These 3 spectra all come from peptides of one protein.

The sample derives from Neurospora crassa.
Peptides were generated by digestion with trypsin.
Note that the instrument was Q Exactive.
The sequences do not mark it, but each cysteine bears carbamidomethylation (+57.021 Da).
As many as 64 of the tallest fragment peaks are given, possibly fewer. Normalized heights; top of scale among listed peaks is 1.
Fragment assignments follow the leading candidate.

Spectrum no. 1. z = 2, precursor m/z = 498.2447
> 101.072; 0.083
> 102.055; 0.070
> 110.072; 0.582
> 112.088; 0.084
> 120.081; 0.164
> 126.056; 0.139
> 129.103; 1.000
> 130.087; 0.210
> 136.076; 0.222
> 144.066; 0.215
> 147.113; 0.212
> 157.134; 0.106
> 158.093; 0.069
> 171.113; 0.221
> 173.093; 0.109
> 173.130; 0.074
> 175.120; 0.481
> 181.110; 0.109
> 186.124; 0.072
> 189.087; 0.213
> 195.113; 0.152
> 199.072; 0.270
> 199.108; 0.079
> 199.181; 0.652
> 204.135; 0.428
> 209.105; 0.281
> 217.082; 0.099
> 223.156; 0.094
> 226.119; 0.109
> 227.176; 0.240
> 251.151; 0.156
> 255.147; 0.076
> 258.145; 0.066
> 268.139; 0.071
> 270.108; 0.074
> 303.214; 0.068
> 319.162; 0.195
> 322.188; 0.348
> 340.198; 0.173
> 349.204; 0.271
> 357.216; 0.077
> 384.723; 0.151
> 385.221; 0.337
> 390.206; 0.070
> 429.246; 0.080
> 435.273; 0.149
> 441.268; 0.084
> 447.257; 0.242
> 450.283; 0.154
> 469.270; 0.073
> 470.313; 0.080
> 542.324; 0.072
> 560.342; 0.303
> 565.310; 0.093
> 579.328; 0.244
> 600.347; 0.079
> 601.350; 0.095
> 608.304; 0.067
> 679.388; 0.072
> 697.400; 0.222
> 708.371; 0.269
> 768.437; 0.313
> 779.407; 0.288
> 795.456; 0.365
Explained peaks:
175.120: y1 +R
303.214: y2 +K
450.283: y3 +F
579.328: y4 +E
708.371: y5 +E
779.407: y6 +A
390.206: y6²⁺
217.082: b2 +DT
158.093: y1-NH3
199.072: b2-H2O
270.108: b3-H2O
189.087: a2
102.055: immonium E
112.088: immonium R-NH3
120.081: immonium F
Top candidate: DTAEEFKR (secure)

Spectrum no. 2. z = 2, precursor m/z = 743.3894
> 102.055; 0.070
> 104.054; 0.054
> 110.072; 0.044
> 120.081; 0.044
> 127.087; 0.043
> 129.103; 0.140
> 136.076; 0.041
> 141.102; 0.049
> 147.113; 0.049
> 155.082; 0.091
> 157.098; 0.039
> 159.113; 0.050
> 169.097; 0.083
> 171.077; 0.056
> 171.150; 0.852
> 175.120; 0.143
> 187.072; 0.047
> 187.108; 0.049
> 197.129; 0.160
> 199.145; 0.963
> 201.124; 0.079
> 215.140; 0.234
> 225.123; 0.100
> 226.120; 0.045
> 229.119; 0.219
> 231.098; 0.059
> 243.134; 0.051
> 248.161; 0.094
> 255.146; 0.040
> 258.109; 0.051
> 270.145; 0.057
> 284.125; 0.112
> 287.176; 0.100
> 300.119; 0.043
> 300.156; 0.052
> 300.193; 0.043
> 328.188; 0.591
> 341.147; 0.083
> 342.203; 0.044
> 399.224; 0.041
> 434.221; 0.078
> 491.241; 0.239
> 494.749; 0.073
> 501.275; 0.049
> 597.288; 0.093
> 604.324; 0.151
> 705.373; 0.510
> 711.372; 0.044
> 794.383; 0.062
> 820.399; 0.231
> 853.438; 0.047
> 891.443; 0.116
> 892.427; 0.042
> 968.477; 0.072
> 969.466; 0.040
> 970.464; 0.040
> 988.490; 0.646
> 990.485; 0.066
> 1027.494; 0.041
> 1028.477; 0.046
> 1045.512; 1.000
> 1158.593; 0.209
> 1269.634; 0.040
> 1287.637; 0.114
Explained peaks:
175.120: y1 +R
434.221: y4 +GMA
491.241: y5 +G
604.324: y6 +L
705.373: y7 +T
820.399: y8 +D
891.443: y9 +A
988.490: y10 +P
494.749: y10²⁺
1045.512: y11 +G
1158.593: y12 +I
1287.637: y13 +E
199.145: b2 +VV
328.188: b3 +E
1027.494: y11-H2O
1028.477: y11-NH3
1269.634: y13-H2O
171.150: a2
300.193: a3
127.087: GP-CO internal
141.102: PA-CO internal
155.082: GP internal
169.097: PA internal
187.072: AD internal
197.129: TL-H2O internal
201.124: VE-CO internal
215.140: TL internal
225.123: EI-H2O internal
226.120: GPA internal
229.119: VE internal
243.134: EI internal
284.125: PAD internal
300.156: EIG internal
341.147: GPAD internal
342.203: VEI internal
399.224: VEIG internal
102.055: immonium E
104.054: immonium M
Top candidate: VVEIGPADTLGGMAR (secure)

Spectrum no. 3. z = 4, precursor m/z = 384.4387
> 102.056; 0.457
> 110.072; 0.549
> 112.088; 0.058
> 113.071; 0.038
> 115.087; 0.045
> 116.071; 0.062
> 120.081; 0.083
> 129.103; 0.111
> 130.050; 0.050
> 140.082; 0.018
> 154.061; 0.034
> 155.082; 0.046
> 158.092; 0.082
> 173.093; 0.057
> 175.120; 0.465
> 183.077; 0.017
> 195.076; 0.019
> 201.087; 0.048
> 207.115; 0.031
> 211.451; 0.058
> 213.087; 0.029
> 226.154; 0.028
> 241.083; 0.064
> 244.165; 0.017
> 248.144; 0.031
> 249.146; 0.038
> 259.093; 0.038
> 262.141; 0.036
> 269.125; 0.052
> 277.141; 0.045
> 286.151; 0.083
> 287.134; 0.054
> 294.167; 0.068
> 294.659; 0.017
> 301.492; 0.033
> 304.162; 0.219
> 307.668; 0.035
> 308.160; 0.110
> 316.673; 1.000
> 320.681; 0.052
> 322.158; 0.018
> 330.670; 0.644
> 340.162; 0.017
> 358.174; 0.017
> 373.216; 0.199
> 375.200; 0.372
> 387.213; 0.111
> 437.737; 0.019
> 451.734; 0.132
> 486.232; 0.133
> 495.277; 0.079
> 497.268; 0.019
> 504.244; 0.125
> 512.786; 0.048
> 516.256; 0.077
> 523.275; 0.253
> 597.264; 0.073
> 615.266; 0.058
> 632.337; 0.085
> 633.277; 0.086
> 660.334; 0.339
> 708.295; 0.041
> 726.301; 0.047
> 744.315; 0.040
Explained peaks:
175.120: y1 +R
304.162: y2 +E
375.200: y3 +A
504.244: y4 +E
294.167: b2 +HR
523.275: b4 +TQ
262.141: b4²⁺
660.334: b5 +H
330.670: b5²⁺
387.213: b6²⁺ +I
451.734: b7²⁺ +E
301.492: b7³⁺
516.256: b8²⁺ +E
158.092: y1-NH3
286.151: y2-H2O
287.134: y2-NH3
358.174: y3-NH3
486.232: y4-H2O
744.315: y6-H2O
277.141: b2-NH3
322.158: b5-NH3²⁺
495.277: a4
632.337: a5
173.093: EA-CO internal
183.077: EA-H2O internal
201.087: EA internal
241.083: EE-H2O internal
259.093: EE internal
102.056: immonium E
110.072: immonium H
112.088: immonium R-NH3
Top candidate: HRTQHIEEEAER (secure)

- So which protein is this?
  Fatty acid synthase subunit alpha (cel-1, V5IMT9).